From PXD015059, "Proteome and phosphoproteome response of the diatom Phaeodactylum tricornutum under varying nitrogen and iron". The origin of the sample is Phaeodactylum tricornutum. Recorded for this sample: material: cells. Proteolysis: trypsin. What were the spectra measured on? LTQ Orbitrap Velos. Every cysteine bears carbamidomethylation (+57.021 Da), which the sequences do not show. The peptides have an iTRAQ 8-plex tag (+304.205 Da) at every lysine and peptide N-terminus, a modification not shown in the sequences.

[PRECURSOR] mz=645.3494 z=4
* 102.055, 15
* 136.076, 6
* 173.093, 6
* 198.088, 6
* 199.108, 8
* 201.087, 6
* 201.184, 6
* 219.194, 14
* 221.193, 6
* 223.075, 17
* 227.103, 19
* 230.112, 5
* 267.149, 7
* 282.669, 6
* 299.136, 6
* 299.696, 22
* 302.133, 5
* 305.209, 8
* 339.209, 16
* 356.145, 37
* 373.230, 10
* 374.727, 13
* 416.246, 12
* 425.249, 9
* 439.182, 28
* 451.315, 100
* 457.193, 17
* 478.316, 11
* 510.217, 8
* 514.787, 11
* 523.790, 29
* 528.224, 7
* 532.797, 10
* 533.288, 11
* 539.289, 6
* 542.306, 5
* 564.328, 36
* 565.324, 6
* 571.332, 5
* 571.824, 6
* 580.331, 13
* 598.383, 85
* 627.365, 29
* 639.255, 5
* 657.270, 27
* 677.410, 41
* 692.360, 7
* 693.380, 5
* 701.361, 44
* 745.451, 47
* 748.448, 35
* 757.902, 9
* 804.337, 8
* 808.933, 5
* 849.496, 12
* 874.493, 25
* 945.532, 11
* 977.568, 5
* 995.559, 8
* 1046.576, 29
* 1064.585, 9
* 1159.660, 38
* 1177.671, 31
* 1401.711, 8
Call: TSAIATQSIPEETAEFFK (0.99)
PTMs: only the fixed ones | Formula: C102[13C]14H184N26[15N]2O37 | Monoisotopic mass: 2577.3788 Da | Mass error: -4.0 ppm | Share of listed intensity explained: 73% | Taxon: Phaeodactylum tricornutum | Order not shown by the fragments: T1-A3, Q7-S8, P10-E12
Assigned peaks:
* 102.055, 15 <imm(E)>
* 136.076, 6 <?>
* 173.093, 6 <internal AT>
* 198.088, 6 <?>
* 199.108, 8 <internal PE-CO>
* 201.087, 6 <internal AE>
* 201.184, 6 <?>
* 219.194, 14 <?>
* 221.193, 6 <?>
* 223.075, 17 <?>
* 227.103, 19 <internal PE>
* 230.112, 5 <internal TQ>
* 267.149, 7 <?>
* 282.669, 6 <?>
* 299.136, 6 <?>
* 299.696, 22 <y2(2+)>
* 302.133, 5 <internal ETA>
* 305.209, 8 <intact tag>
* 339.209, 16 <?>
* 356.145, 37 <internal PEE>
* 373.230, 10 <y3(2+)>
* 374.727, 13 <?>
* 416.246, 12 <?>
* 425.249, 9 <?>
* 439.182, 28 <?>
* 451.315, 100 <y1>
* 457.193, 17 <internal PEET>
* 478.316, 11 <?>
* 510.217, 8 <?>
* 514.787, 11 <y6-H2O(2+)>
* 523.790, 29 <y6(2+)>
* 528.224, 7 <internal PEETA>
* 532.797, 10 <?>
* 533.288, 11 <?>
* 539.289, 6 <?>
* 542.306, 5 <?>
* 564.328, 36 <b3>
* 565.324, 6 <?>
* 571.332, 5 <?>
* 571.824, 6 <?>
* 580.331, 13 <?>
* 598.383, 85 <y2>
* 627.365, 29 <?>
* 639.255, 5 <?>
* 657.270, 27 <internal PEETAE>
* 677.410, 41 <b4>
* 692.360, 7 <y9-H2O(2+)>
* 693.380, 5 <?>
* 701.361, 44 <y9(2+)>
* 745.451, 47 <y3>
* 748.448, 35 <b5>
* 757.902, 9 <y10(2+)>
* 804.337, 8 <?>
* 808.933, 5 <?>
* 849.496, 12 <b6>
* 874.493, 25 <y4>
* 945.532, 11 <y5>
* 977.568, 5 <?>
* 995.559, 8 <?>
* 1046.576, 29 <y6>
* 1064.585, 9 <b8>
* 1159.660, 38 <b9-H2O>
* 1177.671, 31 <b9>
* 1401.711, 8 <y9>